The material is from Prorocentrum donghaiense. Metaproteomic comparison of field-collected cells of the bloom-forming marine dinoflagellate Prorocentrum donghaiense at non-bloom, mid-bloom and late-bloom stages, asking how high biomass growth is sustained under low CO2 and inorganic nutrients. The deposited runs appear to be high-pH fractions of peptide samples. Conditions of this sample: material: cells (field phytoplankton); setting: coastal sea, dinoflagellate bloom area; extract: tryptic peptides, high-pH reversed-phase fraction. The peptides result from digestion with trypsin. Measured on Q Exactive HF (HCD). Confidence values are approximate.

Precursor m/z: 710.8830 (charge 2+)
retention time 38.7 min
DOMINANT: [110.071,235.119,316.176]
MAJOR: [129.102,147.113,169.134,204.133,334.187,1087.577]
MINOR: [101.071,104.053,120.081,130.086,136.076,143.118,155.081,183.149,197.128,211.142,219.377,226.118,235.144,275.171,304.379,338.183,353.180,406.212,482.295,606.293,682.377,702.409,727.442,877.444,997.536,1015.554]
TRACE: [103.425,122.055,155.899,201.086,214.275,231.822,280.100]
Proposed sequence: HPVPLSALAEMAGK (prob. 98%)
Monoisotopic mass: 1419.7544 Da
Matched intensity: 80%
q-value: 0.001
Neutral mass: 1419.751 Da
Residues the ladder does not order: H1-P2, P4-L5, S6-L8, A9-E10
Peaks accounted for:
* 147.113 = y1
* 204.133 = y2
* 275.171 = y3
* 406.212 = y4
* 606.293 = y6
* 877.444 = y9
* 1087.577 = y11
* 235.119 = b2
* 334.187 = b3
* 1015.554 = b10
* 129.102 = y1-H2O
* 130.086 = y1-NH3
* 316.176 = b3-H2O
* 997.536 = b10-H2O
* 169.134 = PV-CO internal
* 183.149 = PL-CO internal
* 197.128 = PV internal
* 201.086 = AE internal
* 211.142 = PL internal
* 482.295 = PLSAL internal
* 104.053 = imm(M)
* 110.071 = imm(H)